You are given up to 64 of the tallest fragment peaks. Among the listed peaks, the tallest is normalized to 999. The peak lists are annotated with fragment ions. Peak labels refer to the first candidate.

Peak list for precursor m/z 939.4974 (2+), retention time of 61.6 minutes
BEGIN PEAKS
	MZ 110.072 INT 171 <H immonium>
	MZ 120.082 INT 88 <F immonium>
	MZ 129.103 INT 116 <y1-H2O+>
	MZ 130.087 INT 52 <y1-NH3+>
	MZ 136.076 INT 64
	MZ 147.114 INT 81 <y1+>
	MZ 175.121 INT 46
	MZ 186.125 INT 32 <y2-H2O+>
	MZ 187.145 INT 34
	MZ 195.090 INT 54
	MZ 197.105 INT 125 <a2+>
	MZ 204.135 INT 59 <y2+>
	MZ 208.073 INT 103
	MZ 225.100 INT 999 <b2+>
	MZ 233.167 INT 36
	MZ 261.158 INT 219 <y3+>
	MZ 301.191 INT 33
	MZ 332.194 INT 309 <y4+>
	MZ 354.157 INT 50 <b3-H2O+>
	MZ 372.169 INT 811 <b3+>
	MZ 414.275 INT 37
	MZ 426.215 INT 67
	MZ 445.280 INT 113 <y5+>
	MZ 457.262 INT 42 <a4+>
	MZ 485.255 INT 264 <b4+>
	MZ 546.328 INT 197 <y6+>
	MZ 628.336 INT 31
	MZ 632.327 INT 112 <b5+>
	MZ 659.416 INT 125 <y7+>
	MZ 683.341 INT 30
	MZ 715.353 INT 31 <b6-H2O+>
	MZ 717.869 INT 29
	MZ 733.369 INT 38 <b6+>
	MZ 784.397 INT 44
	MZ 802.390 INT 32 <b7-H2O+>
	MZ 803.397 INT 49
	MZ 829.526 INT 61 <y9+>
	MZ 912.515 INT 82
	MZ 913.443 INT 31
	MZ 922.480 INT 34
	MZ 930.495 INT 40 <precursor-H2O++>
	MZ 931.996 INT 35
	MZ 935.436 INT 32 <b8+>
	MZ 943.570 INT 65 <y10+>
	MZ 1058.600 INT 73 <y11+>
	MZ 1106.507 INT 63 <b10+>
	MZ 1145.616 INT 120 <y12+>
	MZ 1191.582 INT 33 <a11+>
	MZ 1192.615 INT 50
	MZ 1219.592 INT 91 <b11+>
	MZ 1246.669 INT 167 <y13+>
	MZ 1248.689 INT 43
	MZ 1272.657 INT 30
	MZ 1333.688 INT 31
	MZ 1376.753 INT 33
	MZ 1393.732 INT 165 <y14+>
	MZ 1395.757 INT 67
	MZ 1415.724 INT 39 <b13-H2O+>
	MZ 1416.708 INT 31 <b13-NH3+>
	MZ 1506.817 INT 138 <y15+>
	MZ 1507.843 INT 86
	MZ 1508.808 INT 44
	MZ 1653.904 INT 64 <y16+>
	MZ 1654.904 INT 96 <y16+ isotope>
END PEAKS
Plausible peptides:
* SHFLFTSDNGLITIAGGK | almost certain
PTMs: none; Elemental formula: C85H132N22O26; Calculated monoisotopic mass: 1876.9683 Da; Mass error: +6.4 ppm; Share of listed intensity explained: 81%; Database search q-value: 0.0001; Protein match: Glycerol-3-phosphate dehydrogenase, mitochondrial (GUT2, P32191); Residues: 444-461; Organism: Saccharomyces cerevisiae; Stretches of unproven order: S1-H2

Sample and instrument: The sample analysed here came from Saccharomyces cerevisiae. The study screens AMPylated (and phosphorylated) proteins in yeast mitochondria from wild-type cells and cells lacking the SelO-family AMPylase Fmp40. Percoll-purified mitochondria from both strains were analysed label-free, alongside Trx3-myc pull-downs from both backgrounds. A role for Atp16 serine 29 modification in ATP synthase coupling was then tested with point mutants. Sample details: material: mitochondria; genotype: fmp40 deletion; method: Orbitrap Exploris 480, DDA positive mode. For digestion, trypsin was used. Fragmentation technique: HCD.